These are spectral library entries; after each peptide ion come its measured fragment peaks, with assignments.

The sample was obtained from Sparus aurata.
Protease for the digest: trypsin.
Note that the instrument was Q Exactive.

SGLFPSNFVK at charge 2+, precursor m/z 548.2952
84.045, 79
84.081, 85 = K-NH3 immonium
86.097, 1000 = L/I immonium
87.056, 35 = N immonium
101.071, 32
102.055, 125
104.053, 64
110.071, 80
120.081, 335 = F immonium
129.102, 104 = y1-H2O
130.086, 47 = y1-NH3
136.075, 93
142.122, 27
143.117, 31
145.060, 35 = b2
147.112, 96 = y1
155.081, 22
159.076, 23
159.091, 85
159.112, 21
173.128, 23
175.118, 81
187.071, 21
187.144, 65
197.128, 103
201.123, 34
207.112, 28
213.068, 24
213.123, 42
215.138, 155
218.149, 50
225.123, 35
230.149, 31 = a3
233.164, 47
241.063, 31
243.133, 21
244.107, 27
251.149, 19
258.144, 236 = b3
281.123, 21 = int(PSN-H2O)
288.202, 21
299.134, 52 = int(PSN)
332.191, 31
346.191, 77 = y6²⁺
372.103, 64
388.098, 38
393.248, 20 = y3
416.260, 25
418.207, 51
419.725, 22 = y7²⁺
446.202, 95 = int(FPSN)
479.260, 37
512.797, 45
517.276, 25
545.270, 43 = int(PSNFV)
579.324, 29
594.323, 58 = y5
636.345, 93
665.339, 20
691.375, 315 = y6
707.380, 42
722.358, 29
838.442, 79 = y7
879.408, 21
Match confidence: very strong, 99%

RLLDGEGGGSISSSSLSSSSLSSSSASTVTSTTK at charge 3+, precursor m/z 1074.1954
244.128, 230
248.159, 114 = y2
272.123, 140
313.112, 139
323.169, 180
333.175, 135
373.169, 239
383.274, 174 = b3
426.196, 152
436.238, 192 = y4
444.206, 233
462.218, 141
498.301, 455 = b4
513.228, 146
537.284, 545 = y5
571.792, 130 = b12²⁺
636.355, 128 = y6
664.322, 149
684.326, 230
693.334, 219 = b15-H2O²⁺
702.337, 113 = b15²⁺
737.402, 147 = y7
741.373, 138
749.877, 125 = b16-H2O²⁺
750.377, 166 = b16-H2O²⁺ 13C
780.878, 237
785.822, 118
793.388, 150 = b17-H2O²⁺
799.453, 213
802.394, 186 = b17²⁺
806.349, 143
824.432, 364 = y8
895.470, 278 = y9
924.440, 254 = b10-H2O
941.961, 500
942.462, 688 = b10
976.452, 323
982.502, 339 = y10
1027.550, 153 = a11
1055.542, 681 = b11
1057.448, 114
1069.532, 455 = y11
1106.535, 187
1142.576, 278 = b12
1156.561, 573 = y12
1188.532, 318
1229.609, 190 = b13
1243.594, 1000 = y13
1316.630, 173 = b14
1356.677, 291 = y14
1385.661, 112 = b15-H2O
1403.666, 216 = b15
1411.625, 366
1443.704, 208 = y15
1460.715, 114
1509.600, 209
1510.602, 224
1516.747, 257 = b16
1530.732, 182 = y16
1560.744, 162
1561.748, 221
1603.780, 146 = b17
1617.763, 178 = y17
1704.806, 133 = y18
Match confidence: very strong, 99%

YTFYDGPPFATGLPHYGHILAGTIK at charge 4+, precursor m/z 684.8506
192.101, 664
199.180, 113
201.123, 144 = y4-NH3²⁺
212.102, 121
217.133, 192 = int(PF-CO)
221.128, 263 = int(TF-CO)
226.081, 148
227.065, 201
233.164, 120
235.118, 420 = int(PH)
237.123, 663 = a2
244.092, 829
245.128, 165 = int(PF)
247.107, 445 = b2-H2O
249.122, 162 = int(TF)
260.196, 136 = y2
261.090, 163
265.117, 366 = b2
283.143, 495
315.202, 114
336.118, 133 = int(YDG)
394.175, 353 = b3-H2O
408.158, 199
418.265, 170 = y4
489.302, 236 = y5
532.323, 358
587.317, 144 = int(PFATGL)
592.261, 113 = int(PHYGH)
602.385, 227 = y6
605.338, 172 = y11²⁺
635.854, 236
644.859, 138 = y12-H2O²⁺
653.865, 1000 = y12²⁺
664.033, 382 = y19³⁺
679.391, 421
701.374, 200
705.344, 133 = int(PHYGHI)
715.468, 145 = y7
729.285, 229 = b6-H2O
738.918, 230 = y14²⁺
747.296, 353 = b6
774.907, 275
775.409, 289
778.458, 218
789.441, 426 = y15²⁺
790.925, 170
824.959, 455 = y16²⁺
839.428, 171
839.931, 197
891.953, 189
898.495, 234 = y17²⁺
904.948, 235
909.549, 418 = y9
915.516, 201
938.017, 123 = y18-H2O²⁺
938.518, 220 = y18-H2O²⁺ 13C
947.019, 595 = y18²⁺
995.547, 115 = y19²⁺
1029.561, 229
1072.614, 431 = y10
1157.616, 166
1209.669, 119 = y11
1270.702, 112
1306.723, 761 = y12
Match confidence: very strong, 99%